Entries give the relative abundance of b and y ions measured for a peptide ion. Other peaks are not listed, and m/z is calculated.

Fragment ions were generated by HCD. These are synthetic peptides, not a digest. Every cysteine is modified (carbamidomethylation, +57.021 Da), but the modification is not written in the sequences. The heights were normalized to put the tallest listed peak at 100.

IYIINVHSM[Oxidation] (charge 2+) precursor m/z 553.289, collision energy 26
166.053 2 y1
253.085 2 y2
277.155 82 b2
390.144 13 y3
390.239 19 b3
415.215 9 y7^2+
489.213 6 y4
496.747 7 y8^2+
503.323 2 b4
603.255 29 y5
716.340 60 y6
829.424 100 y7
992.487 19 y8

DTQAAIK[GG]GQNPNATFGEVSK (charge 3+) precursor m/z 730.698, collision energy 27
147.113 10 y1
217.082 18 b2
234.145 15 y2
333.213 10 y3
345.140 26 b3
416.178 40 b4
487.215 57 b5
519.277 16 y5
525.267 83 y10^2+
582.288 20 y11^2+
600.299 22 b6
646.318 8 y12^2+
666.346 38 y6
674.828 12 y13^2+
767.393 40 y7
795.897 100 y14^2+
838.430 36 y8
842.437 14 b7
852.439 59 y15^2+
887.958 54 y16^2+
923.476 44 y17^2+
952.473 17 y9
987.506 15 y18^2+
1049.526 88 y10
1141.560 12 b10
1163.569 21 y11
1348.649 24 y13

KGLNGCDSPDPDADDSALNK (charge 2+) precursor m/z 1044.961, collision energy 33
147.113 1 y1
261.156 13 y2
299.208 1 b3
374.240 5 y3
445.277 2 y4
532.309 9 y5
630.303 2 b6
647.336 5 y6
664.283 1 b13^2+
745.330 12 b7
762.363 3 y7
822.826 2 b16^2+
832.362 6 b8
833.400 6 y8
858.344 1 b17^2+
980.913 1 y19^2+
1044.442 42 b10
1045.480 100 y10
1256.521 4 b12
1257.559 6 y12
1327.558 2 b13
1344.591 4 y13
1442.585 3 b14
1557.612 1 b15

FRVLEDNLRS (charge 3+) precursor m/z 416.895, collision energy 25
106.050 9 y1
188.121 2 y3^2+
202.126 6 b3^2+
245.143 3 y4^2+
258.668 6 b4^2+
262.151 37 y2
302.656 5 y5^2+
304.177 39 b2
323.190 18 b5^2+
375.235 71 y3
380.703 9 b6^2+
403.245 100 b3
437.725 1 b7^2+
473.254 2 y8^2+
489.278 58 y4
516.329 90 b4
551.304 7 y9^2+
572.317 4 b9^2+
604.305 73 y5
645.372 28 b5
733.348 19 y6
760.399 17 b6
874.442 6 b7